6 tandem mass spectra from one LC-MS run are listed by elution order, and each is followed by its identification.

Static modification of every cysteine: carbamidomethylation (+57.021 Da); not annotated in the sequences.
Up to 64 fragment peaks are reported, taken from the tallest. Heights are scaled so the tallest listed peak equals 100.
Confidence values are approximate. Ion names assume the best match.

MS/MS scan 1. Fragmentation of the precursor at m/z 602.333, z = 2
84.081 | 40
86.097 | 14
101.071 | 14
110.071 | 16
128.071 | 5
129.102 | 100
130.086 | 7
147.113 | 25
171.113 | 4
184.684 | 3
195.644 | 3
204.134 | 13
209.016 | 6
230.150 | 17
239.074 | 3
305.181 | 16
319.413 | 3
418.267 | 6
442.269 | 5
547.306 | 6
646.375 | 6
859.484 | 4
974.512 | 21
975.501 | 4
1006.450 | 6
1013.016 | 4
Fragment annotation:
- 147.113: y1 +K
- 204.134: y2 +G
- 305.181: y3 +T
- 418.267: y4 +I
- 547.306: y5 +E
- 646.375: y6 +V
- 859.484: y8 +NV
- 974.512: y9 +D
- 230.150: b2 +TK
- 129.102: y1-18
- 130.086: y1-17
- 84.081: imm K-17
- 86.097: imm L/I
Peptide call: TKDNVVEITGK (firm, 99%)
PTMs: none; Backbone bonds with an ion: 8 of 10; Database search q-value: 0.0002; Neutral mass: 1202.651 Da

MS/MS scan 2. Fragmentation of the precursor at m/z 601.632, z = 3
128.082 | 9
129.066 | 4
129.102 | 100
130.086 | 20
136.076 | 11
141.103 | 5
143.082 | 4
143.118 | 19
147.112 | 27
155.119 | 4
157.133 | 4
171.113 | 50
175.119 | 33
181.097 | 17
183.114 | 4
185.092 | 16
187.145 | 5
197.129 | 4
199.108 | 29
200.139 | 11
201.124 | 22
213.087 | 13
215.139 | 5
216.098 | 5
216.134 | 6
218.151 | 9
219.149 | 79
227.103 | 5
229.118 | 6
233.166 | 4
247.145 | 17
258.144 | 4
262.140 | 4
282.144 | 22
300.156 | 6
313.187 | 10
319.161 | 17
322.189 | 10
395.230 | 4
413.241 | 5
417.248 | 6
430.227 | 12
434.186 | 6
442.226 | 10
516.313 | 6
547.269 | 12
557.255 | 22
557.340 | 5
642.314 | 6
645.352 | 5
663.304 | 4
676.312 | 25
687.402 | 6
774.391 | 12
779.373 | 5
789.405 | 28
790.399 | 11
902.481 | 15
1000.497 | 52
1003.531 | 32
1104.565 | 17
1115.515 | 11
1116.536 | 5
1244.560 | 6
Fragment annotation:
- 175.119: y1 +R
- 417.248: y3 +LE
- 516.313: y4 +V
- 645.352: y5 +E
- 774.391: y6 +E
- 1000.497: y8 +PE
- 1115.515: y9 +D
- 1244.560: y10 +E
- 247.145: b2 +FV
- 219.149: a2
- 313.187: PSK internal
- 442.226: PSKE internal
- 557.255: PSKED internal
Peptide call: FVPSKEDPEEEVLER (firm, 99%)
PTMs: none; Backbone bonds with an ion: 9 of 14; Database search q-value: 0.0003; Neutral mass: 1801.874 Da

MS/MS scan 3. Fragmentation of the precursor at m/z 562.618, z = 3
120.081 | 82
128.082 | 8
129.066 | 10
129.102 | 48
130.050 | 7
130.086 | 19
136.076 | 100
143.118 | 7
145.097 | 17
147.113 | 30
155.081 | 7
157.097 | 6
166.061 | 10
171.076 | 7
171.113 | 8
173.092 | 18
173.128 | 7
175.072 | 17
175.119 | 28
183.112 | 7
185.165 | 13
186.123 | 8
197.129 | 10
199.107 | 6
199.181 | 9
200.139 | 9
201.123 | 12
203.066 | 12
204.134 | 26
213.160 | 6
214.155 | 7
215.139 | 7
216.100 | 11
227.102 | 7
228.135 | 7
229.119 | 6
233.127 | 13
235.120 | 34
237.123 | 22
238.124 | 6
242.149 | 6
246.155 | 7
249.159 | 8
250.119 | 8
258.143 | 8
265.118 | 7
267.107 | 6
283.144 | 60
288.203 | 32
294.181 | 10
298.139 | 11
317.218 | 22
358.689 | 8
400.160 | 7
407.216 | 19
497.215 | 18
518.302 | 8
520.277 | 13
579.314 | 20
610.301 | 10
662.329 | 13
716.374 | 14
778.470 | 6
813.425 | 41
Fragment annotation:
- 147.113: y1 +K
- 294.181: y2 +F
- 520.277: y4 +PE
- 267.107: b2 +EH
- 129.102: y1-18
- 130.086: y1-17
- 120.081: imm F
Peptide call: EHLQLDSTLEPEFK (good, 90%)
PTMs: none; Backbone bonds with an ion: 4 of 13; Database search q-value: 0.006; Neutral mass: 1684.832 Da

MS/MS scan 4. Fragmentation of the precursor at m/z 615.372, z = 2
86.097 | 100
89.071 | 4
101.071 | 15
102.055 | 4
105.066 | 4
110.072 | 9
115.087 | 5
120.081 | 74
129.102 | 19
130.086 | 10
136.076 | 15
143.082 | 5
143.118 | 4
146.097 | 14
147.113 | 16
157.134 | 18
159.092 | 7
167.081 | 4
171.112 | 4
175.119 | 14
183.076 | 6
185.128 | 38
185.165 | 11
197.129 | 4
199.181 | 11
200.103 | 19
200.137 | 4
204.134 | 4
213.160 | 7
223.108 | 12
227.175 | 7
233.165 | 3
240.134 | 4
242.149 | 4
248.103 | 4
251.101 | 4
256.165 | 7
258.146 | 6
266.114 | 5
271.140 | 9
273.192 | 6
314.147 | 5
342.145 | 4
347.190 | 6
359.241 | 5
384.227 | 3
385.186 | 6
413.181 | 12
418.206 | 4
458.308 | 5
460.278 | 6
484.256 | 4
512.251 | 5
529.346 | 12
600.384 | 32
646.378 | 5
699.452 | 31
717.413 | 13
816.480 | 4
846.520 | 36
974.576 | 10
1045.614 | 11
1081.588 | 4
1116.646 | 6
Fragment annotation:
- 175.119: y1 +R
- 359.241: y3 +LA
- 458.308: y4 +V
- 529.346: y5 +A
- 600.384: y6 +A
- 699.452: y7 +V
- 846.520: y8 +F
- 974.576: y9 +Q
- 1045.614: y10 +A
- 1116.646: y11 +A
- 185.128: b2 +IA
- 256.165: b3 +A
- 384.227: b4 +Q
- 157.134: a2
- 115.087: AA-28 internal
- 143.082: AA internal
- 143.118: VA-28 internal
- 171.112: VA internal
- 185.165: VL-28 internal
- 200.103: AQ internal
- 213.160: VL internal
- 242.149: VAA internal
- 271.140: AAQ internal
- 418.206: AAQF internal
- 86.097: imm L/I
- 101.071: imm Q
- 120.081: imm F
Peptide call: IAAQFVAAVLAR (firm, 99%)
PTMs: none; Backbone bonds with an ion: 10 of 11; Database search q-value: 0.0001; Neutral mass: 1228.729 Da

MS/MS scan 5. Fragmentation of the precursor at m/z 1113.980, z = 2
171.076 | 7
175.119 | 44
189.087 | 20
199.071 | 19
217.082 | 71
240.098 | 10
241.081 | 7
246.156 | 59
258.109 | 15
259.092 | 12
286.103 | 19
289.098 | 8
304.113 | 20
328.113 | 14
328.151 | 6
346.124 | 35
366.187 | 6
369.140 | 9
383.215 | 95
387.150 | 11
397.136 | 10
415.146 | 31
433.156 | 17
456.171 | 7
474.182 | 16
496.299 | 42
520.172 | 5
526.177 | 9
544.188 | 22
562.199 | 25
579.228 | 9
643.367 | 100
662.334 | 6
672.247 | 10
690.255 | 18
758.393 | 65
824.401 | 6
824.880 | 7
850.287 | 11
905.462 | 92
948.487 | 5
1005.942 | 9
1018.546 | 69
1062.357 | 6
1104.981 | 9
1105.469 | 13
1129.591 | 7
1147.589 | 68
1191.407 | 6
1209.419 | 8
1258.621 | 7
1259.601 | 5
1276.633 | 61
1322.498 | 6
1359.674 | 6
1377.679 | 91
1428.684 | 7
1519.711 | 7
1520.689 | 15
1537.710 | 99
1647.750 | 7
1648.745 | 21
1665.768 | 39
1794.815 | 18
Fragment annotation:
- 175.119: y1 +R
- 246.156: y2 +A
- 383.215: y3 +H
- 496.299: y4 +L
- 643.367: y5 +F
- 758.393: y6 +D
- 905.462: y7 +F
- 1018.546: y8 +L
- 1147.589: y9 +E
- 1276.633: y10 +E
- 1377.679: y11 +T
- 1537.710: y12 +C
- 1665.768: y13 +Q
- 1794.815: y14 +E
- 1005.942: y16^2+ +SE
- 217.082: b2 +SE
- 304.113: b3 +S
- 433.156: b4 +E
- 562.199: b5 +E
- 690.255: b6 +Q
- 850.287: b7 +C
- 1209.419: b10 +TEE
- 1322.498: b11 +L
- 366.187: y3-17
- 1258.621: y10-18
- 1259.601: y10-17
- 1359.674: y11-18
- 1519.711: y12-18
- 1520.689: y12-17
- 1647.750: y13-18
- 1648.745: y13-17
- 824.880: y13-17^2+
- 199.071: b2-18
- 286.103: b3-18
- 415.146: b4-18
- 544.188: b5-18
- 672.247: b6-18
- 1062.357: b9-18
- 1191.407: b10-18
- 189.087: a2
- 1104.981: parent-18^2+
- 1105.469: parent-17^2+
- 240.098: EQ-18 internal
- 241.081: EE-18 internal
- 258.109: EQ internal
- 259.092: EE internal
- 289.098: QC internal
- 328.113: ESE-18 internal
- 346.124: ESE internal
- 369.140: EEQ-18 internal
- 387.150: EEQ internal
- 474.182: SEEQ internal
- 520.172: CTEE internal
Peptide call: SESEEQCTEELFDFLHAR (firm, 99%)
PTMs: only the fixed ones; Backbone bonds with an ion: 16 of 17; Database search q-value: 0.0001; Neutral mass: 2225.945 Da

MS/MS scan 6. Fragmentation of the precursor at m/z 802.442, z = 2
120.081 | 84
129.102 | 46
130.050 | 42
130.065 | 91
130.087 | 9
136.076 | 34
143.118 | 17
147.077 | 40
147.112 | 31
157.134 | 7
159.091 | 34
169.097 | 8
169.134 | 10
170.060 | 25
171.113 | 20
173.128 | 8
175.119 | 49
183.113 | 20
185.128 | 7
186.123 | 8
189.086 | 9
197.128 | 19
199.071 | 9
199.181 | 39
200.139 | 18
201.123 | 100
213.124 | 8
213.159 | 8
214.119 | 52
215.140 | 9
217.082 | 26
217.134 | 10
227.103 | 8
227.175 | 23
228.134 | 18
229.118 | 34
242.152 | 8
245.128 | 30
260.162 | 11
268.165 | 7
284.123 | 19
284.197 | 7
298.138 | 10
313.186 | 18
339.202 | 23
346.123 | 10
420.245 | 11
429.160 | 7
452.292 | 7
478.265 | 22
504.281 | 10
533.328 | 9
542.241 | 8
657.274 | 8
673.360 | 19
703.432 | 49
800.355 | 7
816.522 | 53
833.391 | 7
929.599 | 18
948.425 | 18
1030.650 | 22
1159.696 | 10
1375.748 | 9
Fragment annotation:
- 147.112: y1 +K
- 420.245: y4 +SSV
- 533.328: y5 +I
- 703.432: y7 +GI
- 816.522: y8 +L
- 929.599: y9 +I
- 1030.650: y10 +T
- 1159.696: y11 +E
- 1375.748: y13 +SE
- 229.118: b2 +DL
- 129.102: y1-18
- 130.087: y1-17
- 298.138: b3-18
- 657.274: b6-18
- 201.123: a2
- 284.197: ILG internal
- 346.123: SEE internal
Peptide call: DLSEETILGIISSVK (firm, 99%)
PTMs: none; Backbone bonds with an ion: 9 of 14; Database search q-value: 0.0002; Neutral mass: 1602.869 Da

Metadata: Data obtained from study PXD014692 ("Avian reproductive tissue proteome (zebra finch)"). Taxon: Taeniopygia guttata. Gonads dounced in RIPA buffer, 150 µg protein run on NuPAGE gel, 4 molecular-weight fractions per sample, in-gel trypsin digestion, StageTip desalting; EASY-nLC 1200 C18 215-min gradient, Q Exactive HF Top20 DDA, MaxQuant LFQ. Digested with trypsin. Method used for fragmentation: HCD.